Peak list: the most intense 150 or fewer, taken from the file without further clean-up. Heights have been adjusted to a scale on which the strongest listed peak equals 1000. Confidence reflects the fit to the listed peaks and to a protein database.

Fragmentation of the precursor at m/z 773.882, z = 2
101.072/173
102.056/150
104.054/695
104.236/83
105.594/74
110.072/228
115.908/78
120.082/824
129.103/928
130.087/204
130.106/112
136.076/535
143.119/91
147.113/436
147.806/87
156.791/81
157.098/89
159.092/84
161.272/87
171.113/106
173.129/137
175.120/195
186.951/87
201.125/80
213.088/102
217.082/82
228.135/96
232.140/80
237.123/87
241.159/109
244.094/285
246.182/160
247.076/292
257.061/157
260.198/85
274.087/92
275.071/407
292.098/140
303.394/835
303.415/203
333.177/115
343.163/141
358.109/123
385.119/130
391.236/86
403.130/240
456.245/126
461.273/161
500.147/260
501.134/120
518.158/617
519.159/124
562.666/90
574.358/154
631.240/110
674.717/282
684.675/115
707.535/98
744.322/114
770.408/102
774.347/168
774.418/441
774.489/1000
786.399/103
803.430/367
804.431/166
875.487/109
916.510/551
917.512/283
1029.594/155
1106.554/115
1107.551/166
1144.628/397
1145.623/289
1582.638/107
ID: no reliable match

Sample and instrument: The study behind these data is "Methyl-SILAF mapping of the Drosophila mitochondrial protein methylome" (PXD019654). organism=Drosophila melanogaster. Proteins were subjected to digestion with trypsin. The peptide ions were fragmented by HCD.